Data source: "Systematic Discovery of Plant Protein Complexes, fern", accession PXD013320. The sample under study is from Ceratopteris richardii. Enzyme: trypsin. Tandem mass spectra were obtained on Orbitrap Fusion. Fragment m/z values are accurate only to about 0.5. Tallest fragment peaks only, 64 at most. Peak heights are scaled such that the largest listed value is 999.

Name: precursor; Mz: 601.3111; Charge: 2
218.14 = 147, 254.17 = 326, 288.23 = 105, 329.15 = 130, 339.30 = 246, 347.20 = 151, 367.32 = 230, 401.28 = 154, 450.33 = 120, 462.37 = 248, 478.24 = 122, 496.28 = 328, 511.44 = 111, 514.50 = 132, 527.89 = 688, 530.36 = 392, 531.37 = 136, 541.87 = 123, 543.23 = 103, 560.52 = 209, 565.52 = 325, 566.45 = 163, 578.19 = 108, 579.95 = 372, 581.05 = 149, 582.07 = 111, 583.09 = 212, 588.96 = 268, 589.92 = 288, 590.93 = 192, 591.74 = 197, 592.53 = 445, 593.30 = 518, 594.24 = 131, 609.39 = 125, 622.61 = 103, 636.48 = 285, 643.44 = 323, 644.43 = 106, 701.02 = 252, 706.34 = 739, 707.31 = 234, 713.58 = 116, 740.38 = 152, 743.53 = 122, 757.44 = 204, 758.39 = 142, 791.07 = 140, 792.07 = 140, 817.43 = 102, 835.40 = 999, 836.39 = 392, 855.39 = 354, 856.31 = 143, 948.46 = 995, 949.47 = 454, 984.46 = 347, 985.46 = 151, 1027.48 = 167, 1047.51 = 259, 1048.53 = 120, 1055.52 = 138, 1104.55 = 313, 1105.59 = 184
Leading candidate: PGVLELMDEAK
Certainty: 99%
Molecular formula: C52H88N12O18S | Calculated monoisotopic mass: 1200.6060 Da | Matched intensity: 57% | Backbone bonds with an ion: 10 of 10 | Order taken from the database: none
Fragment annotation: [(218.14, "y2"), (347.20, "y3"), (593.30, "y5"), (706.34, "y6"), (835.40, "y7"), (948.46, "y8"), (1047.51, "y9"), (1104.55, "y10"), (254.17, "b3"), (367.32, "b4"), (496.28, "b5"), (609.39, "b6"), (740.38, "b7"), (855.39, "b8"), (984.46, "b9"), (1055.52, "b10"), (329.15, "y3-H2O"), (478.24, "b5-H2O"), (339.30, "a4"), (1027.48, "a10"), (592.53, "parent-H2O 2+"), (594.24, "y5 isotope"), (707.31, "y6 isotope"), (836.39, "y7 isotope"), (856.31, "b8 isotope"), (949.47, "y8 isotope"), (985.46, "b9 isotope"), (1048.53, "y9 isotope"), (1105.59, "y10 isotope")]